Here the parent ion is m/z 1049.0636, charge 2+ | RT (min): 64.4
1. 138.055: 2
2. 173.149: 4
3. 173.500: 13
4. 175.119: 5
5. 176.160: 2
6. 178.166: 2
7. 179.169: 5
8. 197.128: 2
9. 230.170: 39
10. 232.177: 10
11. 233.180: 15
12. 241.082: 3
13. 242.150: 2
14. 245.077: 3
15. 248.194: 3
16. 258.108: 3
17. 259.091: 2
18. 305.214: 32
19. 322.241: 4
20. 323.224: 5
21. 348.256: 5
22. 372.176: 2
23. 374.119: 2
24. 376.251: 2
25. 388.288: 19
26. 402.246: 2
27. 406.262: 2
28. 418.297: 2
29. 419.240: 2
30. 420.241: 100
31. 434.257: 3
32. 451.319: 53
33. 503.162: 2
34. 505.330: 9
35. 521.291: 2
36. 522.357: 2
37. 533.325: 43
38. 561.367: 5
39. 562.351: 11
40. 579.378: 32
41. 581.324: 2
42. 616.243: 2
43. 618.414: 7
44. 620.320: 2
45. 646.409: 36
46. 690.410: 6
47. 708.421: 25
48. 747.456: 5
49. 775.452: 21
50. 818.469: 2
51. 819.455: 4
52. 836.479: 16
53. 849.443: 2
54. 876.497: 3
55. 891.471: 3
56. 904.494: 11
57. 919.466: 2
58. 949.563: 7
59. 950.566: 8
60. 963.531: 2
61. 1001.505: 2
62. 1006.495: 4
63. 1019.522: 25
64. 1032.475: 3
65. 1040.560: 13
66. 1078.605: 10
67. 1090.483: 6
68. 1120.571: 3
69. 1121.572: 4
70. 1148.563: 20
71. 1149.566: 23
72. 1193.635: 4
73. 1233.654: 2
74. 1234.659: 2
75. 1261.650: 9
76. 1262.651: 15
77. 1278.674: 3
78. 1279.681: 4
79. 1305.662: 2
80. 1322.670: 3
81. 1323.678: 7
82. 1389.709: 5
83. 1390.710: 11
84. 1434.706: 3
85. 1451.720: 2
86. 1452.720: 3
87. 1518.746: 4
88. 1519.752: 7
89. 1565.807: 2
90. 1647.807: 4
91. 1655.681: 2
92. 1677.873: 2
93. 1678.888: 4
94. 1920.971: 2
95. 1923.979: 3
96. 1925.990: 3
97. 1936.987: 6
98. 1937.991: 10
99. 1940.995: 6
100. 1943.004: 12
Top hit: [TMTpro]-DLLEEDELQEQK[TMTpro], firm, 99%
Modified residues: a TMTpro tag on the N-terminus and a TMTpro tag on K12
Calculated monoisotopic mass: 2096.1134 Da
Mass error: -0.4 ppm
Explained intensity: 66%
Backbone bonds with an ion: 11 of 11
Species: Rattus norvegicus
Stretches of unproven order: none
Fragment ions: 241.082 -> int. EE-H2O, 242.150 -> int. LQ, 245.077 -> int. ED, 258.108 -> int. QE, 259.091 -> int. EE, 305.214 -> whole tag, 372.176 -> int. LEE, 374.119 -> int. EED, 420.241 -> b1+, 451.319 -> y1+, 503.162 -> int. EEDE, 505.330 -> a2+, 533.325 -> b2+, 561.367 -> y2-H2O+, 562.351 -> y2-NH3+, 579.378 -> y2+, 618.414 -> a3+, 646.409 -> b3+, 690.410 -> y3-H2O+, 708.421 -> y3+, 747.456 -> a4+, 775.452 -> b4+, 818.469 -> y4-H2O+, 819.455 -> y4-NH3+, 836.479 -> y4+, 876.497 -> a5+, 904.494 -> b5+, 949.563 -> y5+, 1001.505 -> b6-H2O+, 1019.522 -> b6+, 1078.605 -> y6+, 1120.571 -> a7+, 1121.572 -> a7+ isotope, 1148.563 -> b7+, 1149.566 -> b7+ isotope, 1193.635 -> y7+, 1233.654 -> a8+, 1234.659 -> a8+ isotope, 1261.650 -> b8+, 1322.670 -> y8+, 1389.709 -> b9+, 1451.720 -> y9+, 1452.720 -> y9+ isotope, 1518.746 -> b10+, 1519.752 -> b10+ isotope, 1677.873 -> y11+, 1678.888 -> y11+ isotope

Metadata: The sample derives from Rattus norvegicus. Recorded for this sample: material: whole brain. Enzyme used for proteolysis: trypsin. Instrument: Orbitrap Fusion; fragmentation: HCD.